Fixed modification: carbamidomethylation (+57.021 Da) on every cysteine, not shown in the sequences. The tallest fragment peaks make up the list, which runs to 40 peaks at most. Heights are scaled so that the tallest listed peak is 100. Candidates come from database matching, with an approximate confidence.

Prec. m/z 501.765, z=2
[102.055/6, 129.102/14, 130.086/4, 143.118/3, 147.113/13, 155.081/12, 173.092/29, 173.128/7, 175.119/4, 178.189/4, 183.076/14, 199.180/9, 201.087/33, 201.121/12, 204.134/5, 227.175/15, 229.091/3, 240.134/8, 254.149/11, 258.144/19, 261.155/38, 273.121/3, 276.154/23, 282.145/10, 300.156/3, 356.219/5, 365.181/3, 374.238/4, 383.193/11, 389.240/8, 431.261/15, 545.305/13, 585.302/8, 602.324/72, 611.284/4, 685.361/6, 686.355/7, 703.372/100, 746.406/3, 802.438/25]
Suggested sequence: EAVTGNGIGGK, 99%
PTMs: none
Calculated mass: 1001.5142 Da
Matched intensity: 82%
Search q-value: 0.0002
Precursor neutral mass: 1001.515 Da
Annotated peaks:
- 102.055: a(1)
- 129.102: y(1)-H2O
- 130.086: y(1)-NH3
- 147.113: y(1)
- 173.092: a(2)
- 173.128: int(VT-CO)
- 183.076: b(2)-H2O
- 201.087: b(2)
- 201.121: int(VT)
- 204.134: y(2)
- 229.091: int(GNG)
- 240.134: int(VTG-H2O)
- 258.144: int(VTG)
- 261.155: y(3)
- 273.121: int(TGN)
- 282.145: b(3)-H2O
- 300.156: b(3)
- 374.238: y(4)
- 383.193: b(4)-H2O
- 431.261: y(5)
- 545.305: y(6)
- 585.302: y(7)-NH3
- 602.324: y(7)
- 611.284: b(7)-H2O
- 685.361: y(8)-H2O
- 703.372: y(8)
- 802.438: y(9)

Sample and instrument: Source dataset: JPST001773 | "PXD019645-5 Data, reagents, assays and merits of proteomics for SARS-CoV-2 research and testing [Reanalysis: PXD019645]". Protease: trypsin. Run on Orbitrap Fusion Lumos.